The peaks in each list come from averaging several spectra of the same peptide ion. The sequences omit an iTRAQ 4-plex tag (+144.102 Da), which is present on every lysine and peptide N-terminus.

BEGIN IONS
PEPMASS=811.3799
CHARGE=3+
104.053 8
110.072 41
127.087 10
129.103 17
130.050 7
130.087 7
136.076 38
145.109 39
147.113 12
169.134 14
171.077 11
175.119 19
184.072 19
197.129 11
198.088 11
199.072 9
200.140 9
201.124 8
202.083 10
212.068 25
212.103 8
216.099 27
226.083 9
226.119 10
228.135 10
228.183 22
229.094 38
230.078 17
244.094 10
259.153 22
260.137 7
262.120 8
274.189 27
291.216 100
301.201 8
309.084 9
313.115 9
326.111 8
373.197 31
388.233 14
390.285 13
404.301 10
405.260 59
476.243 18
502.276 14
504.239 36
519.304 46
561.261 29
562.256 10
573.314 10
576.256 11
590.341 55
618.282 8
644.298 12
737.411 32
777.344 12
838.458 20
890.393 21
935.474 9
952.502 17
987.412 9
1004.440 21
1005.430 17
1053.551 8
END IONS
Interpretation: NNMGTNNNFNNTNTFANNK, 0.99
PTMs: only the fixed ones | Formula: C94[13C]6H154N32[15N]2O35S | Calculated monoisotopic mass: 2431.1179 Da | Order taken from the database: T5-N7, F9-N11
Fragment assignments: 104.053 is immonium M, 145.109 is cleaved tag, 198.088 is int. TN-H2O, 216.099 is int. TN, 229.094 is int. NN, 259.153 is b(1), 262.120 is int. NF, 274.189 is y(1)-NH3, 291.216 is y(1), 373.197 is b(2), 388.233 is y(2)-NH3, 405.260 is y(2), 476.243 is a(3), 502.276 is y(3)-NH3, 504.239 is b(3), 519.304 is y(3), 561.261 is b(4), 562.256 is b(4) 13C, 573.314 is y(4)-NH3, 590.341 is y(4), 644.298 is b(5)-H2O, 737.411 is y(5), 838.458 is y(6), 890.393 is b(7), 935.474 is y(7)-NH3, 952.502 is y(7), 987.412 is b(8)-NH3, 1004.440 is b(8), 1005.430 is b(8) 13C, 1053.551 is y(8)

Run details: Sampled organism(s): Plasmodium falciparum. Precursor fragmentation: HCD.